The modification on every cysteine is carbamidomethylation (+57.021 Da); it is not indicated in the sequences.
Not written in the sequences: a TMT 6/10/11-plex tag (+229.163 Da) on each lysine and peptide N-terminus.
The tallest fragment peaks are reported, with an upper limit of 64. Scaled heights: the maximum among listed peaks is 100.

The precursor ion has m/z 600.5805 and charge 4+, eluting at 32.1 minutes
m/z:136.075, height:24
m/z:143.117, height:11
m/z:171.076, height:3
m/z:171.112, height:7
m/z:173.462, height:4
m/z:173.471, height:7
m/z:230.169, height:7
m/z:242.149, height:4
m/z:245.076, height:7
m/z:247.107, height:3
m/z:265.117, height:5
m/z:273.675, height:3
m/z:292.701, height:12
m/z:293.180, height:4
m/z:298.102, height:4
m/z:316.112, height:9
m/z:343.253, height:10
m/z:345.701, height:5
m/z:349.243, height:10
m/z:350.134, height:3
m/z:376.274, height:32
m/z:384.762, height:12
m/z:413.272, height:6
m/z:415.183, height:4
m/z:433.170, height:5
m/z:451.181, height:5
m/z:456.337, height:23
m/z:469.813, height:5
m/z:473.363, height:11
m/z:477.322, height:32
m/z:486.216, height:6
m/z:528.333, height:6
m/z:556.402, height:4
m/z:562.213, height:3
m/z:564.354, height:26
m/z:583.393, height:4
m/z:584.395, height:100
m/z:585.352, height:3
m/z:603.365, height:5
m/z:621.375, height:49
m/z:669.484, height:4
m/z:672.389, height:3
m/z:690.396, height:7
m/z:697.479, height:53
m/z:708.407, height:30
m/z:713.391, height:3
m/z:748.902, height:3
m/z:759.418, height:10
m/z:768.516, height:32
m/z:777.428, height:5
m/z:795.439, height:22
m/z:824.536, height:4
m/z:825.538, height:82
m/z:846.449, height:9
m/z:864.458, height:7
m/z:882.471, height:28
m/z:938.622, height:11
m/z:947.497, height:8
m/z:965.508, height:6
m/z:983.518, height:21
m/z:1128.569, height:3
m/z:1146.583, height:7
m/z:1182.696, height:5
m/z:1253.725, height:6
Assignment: LLQLAGIEDAYTSSSGSTK
Probability correct: 99%
Share of listed intensity explained: 83%
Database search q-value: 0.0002
From protein: Small ribosomal subunit protein uS5 (CTHT_0047910, G0SAV4)
Protein positions: 195-213
Observed mass: 2398.293 Da
Stretches of unproven order: E8-D9
Assigned peaks:
b3 584.40
b6 825.54
b4 697.48
y4 621.38
b5 768.52
y1 376.27
y2 477.32
y5 708.41
y7 882.47
y3 564.35
Y immonium 136.08
b2 456.34
y6 795.44
y8 983.52
int(GI-CO) 143.12
b7 938.62
b1 343.25
int(EDA) 316.11
y9 1146.58
y5-H2O 690.40
int(ED) 245.08
tag ion 230.17
int(GI) 171.11
y7-H2O 864.46
b10 1253.73
y8-H2O 965.51
y6-H2O 777.43
int(YT) 265.12
y4-H2O 603.37
b9 1182.70
y5-H2O^2 345.70
int(DAYT) 451.18
int(LQ) 242.15
a4 669.48
a3 556.40
int(GIED) 415.18
int(EDA-H2O) 298.10
int(DAY) 350.13
int(YT-H2O) 247.11
y9-H2O 1128.57
y3-H2O^2 273.68

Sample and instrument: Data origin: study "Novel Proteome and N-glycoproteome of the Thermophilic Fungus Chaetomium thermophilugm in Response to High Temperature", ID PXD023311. This sample is of Thermochaetoides thermophila origin. The sample: strain: CGMCC 3.17990; material: mycelium; medium: CCM medium; time: 3 days growth; temperature: 30, 50 and 55 °C mixed in one TMT set; fraction: 10. The protease here was trypsin. Fragmentation by HCD; spectra measured on Q Exactive Plus.